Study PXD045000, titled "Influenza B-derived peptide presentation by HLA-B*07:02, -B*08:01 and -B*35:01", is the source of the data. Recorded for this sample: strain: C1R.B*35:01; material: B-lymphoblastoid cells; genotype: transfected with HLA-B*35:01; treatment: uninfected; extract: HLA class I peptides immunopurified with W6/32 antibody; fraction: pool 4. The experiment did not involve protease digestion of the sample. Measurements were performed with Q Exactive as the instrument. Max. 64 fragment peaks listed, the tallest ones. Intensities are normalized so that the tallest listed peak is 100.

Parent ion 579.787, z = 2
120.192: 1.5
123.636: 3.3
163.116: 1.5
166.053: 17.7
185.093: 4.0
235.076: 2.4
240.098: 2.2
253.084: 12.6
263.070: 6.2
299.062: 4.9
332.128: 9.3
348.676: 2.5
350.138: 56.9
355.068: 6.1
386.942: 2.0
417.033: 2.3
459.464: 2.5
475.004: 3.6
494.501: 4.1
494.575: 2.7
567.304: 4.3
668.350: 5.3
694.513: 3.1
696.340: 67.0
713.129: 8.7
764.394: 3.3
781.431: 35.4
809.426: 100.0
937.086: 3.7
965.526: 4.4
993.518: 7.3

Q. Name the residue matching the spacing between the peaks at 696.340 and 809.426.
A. A difference of 113.086 is observed; it matches leucine or isoleucine (L/I), residue mass 113.084.

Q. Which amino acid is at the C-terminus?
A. Methionine, symbol M.

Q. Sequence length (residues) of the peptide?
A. Its length is 10 residues.

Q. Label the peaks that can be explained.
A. 166.053 y1+ | 253.084 y2+ | 350.138 y3+ | 567.304 b5+ | 696.340 b6+ | 348.676 b6++ | 809.426 b7+ | 993.518 b9+ | 235.076 y2-H2O+ | 332.128 y3-H2O+ | 668.350 a6+ | 781.431 a7+ | 185.093 PS internal

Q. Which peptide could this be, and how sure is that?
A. RPNAQELPSM[Oxidation]
ID confidence: 99%

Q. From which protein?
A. Prohibitin-2 (PHB2, Q99623), residues 111 to 120.

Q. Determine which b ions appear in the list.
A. b5, b6, b7 and b9.